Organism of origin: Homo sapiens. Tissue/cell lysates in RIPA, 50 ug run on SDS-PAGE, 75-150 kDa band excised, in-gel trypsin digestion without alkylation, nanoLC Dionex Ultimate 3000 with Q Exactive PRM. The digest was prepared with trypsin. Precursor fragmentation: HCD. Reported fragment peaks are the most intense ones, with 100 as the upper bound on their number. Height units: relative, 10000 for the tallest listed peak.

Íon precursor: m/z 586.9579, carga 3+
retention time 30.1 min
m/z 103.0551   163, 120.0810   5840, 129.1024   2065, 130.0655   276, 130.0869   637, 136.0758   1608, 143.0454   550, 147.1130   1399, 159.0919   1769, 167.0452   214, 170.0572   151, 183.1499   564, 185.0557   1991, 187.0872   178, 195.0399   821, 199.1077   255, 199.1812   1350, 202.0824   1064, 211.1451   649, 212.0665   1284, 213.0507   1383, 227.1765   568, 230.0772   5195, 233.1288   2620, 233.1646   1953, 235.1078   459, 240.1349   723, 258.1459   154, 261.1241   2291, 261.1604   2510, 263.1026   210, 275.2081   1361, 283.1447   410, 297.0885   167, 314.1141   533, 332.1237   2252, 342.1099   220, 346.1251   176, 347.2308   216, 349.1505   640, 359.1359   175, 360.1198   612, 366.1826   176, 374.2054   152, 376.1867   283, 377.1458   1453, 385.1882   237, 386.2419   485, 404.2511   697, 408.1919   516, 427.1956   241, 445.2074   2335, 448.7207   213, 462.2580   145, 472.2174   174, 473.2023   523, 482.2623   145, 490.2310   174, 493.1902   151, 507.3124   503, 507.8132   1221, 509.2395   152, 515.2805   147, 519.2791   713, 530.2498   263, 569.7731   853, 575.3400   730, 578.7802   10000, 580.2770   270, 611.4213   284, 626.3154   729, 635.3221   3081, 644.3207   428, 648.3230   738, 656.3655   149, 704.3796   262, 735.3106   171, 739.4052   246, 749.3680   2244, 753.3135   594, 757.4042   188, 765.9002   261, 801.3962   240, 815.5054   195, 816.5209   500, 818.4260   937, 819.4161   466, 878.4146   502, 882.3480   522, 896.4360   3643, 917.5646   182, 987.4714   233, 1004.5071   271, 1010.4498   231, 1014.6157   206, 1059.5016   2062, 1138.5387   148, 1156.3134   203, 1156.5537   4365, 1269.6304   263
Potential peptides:
- NN(deam)FLLPYFTEDEKK, probability 0.55
- N(deam)NFLLPYFTEDEKK, probability 0.40
The fragments leave the site open.
Protein: Klotho (KL, Q9UEF7) | Species: Homo sapiens | Precursor neutral mass: 1757.852 Da
Peak annotations for the leading candidate:
- 578.7802: y9^2+
- 120.0810: immonium F
- 230.0772: b2
- 1156.5537: y9
- 896.4360: y7
- 635.3221: y10^2+
- 233.1288: PY-28 internal
- 261.1604: FL internal
- 261.1241: PY internal
- 749.3680: y6
- 129.1024: y1-18
- 1059.5016: y8
- 233.1646: FL-28 internal
- 136.0758: immonium Y
- 377.1458: b3
- 147.1130: y1
- 213.0507: b2-17
- 275.2081: y2
- 199.1812: LL-28 internal
- 212.0665: b2-18
- 202.0824: a2
- 569.7731: y9-18^2+
- 648.3230: y5
- 626.3154: y10-18^2+
- 240.1349: EK-18 internal
- 519.2791: y4
- 404.2511: y3
- 211.1451: LP internal
- 349.1505: a3
- 130.0869: y1-17
- 360.1198: b3-17
- 753.3135: PYFTED internal
- 227.1765: LL internal
- 183.1499: LP-28 internal
- 473.2023: b4-17
- 408.1919: PYF internal
- 386.2419: y3-18
- 235.1078: N(deam)F-28 internal
- 376.1867: N(deam)FL internal
- 530.2498: y8^2+
- 1269.6304: y10
- 448.7207: y7^2+
- 263.1026: N(deam)F internal
- 346.1251: TED internal
- 366.1826: y6-18^2+
- 359.1359: b3-18
- 490.2310: b4
- 472.2174: b4-18
- 258.1459: EK internal
- 509.2395: PYFT internal
- 374.2054: LPY internal
- 493.1902: FTED internal
- 1138.5387: y9-18